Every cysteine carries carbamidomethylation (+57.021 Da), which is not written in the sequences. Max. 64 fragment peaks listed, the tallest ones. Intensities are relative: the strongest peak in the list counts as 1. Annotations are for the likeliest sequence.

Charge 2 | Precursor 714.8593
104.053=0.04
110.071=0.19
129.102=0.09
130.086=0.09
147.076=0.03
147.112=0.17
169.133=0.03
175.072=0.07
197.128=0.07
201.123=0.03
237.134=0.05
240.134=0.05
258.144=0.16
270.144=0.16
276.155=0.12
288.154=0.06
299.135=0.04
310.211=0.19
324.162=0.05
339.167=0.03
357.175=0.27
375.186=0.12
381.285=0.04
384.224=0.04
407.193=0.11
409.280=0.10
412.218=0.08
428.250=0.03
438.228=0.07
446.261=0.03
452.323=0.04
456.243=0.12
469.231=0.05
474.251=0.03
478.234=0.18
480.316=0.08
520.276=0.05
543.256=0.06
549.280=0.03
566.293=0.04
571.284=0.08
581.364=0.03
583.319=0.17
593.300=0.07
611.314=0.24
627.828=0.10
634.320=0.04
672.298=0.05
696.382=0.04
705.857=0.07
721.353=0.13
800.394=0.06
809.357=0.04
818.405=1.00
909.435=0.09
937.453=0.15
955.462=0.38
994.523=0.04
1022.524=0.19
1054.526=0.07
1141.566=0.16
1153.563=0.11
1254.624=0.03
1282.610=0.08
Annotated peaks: {"147.112": "y1 +K", "276.155": "y2 +E", "407.193": "y3 +M", "520.276": "y4 +L", "634.320": "y5 +N", "721.353": "y6 +S", "818.405": "y7 +P", "955.462": "y8 +H", "478.234": "y8(2+)", "1054.526": "y9 +V", "1141.566": "y10 +S", "571.284": "y10(2+)", "627.828": "y11(2+) +L", "175.072": "b2 +SS", "288.154": "b3 +L", "375.186": "b4 +S", "474.251": "b5 +V", "611.314": "b6 +H", "909.435": "b9 +PSN", "1022.524": "b10 +L", "1153.563": "b11 +M", "1282.610": "b12 +E", "129.102": "y1-18", "130.086": "y1-17", "258.144": "y2-18", "800.394": "y7-18", "937.453": "y8-18", "469.231": "y8-18(2+)", "270.144": "b3-18", "357.175": "b4-18", "456.243": "b5-18", "593.300": "b6-18", "147.076": "a2", "446.261": "a5", "583.319": "a6", "994.523": "a10", "705.857": "precursor-18(2+)", "201.123": "internal-SL", "237.134": "internal-VH", "299.135": "internal-PSN", "412.218": "internal-PSNL", "543.256": "internal-PSNLM", "672.298": "internal-PSNLME", "104.053": "M immonium", "110.071": "H immonium"}
Best match: SSLSVHPSNLMEK, probability 99%
PTMs: none; Chemical formula: C60H101N17O21S; Calculated monoisotopic mass: 1427.7079 Da; Cleavages seen: 11 of 12; Precursor neutral mass: 1427.704 Da

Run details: The sample: run type: standard. MS/MS fragmentation: HCD. The peptides are synthetic standards.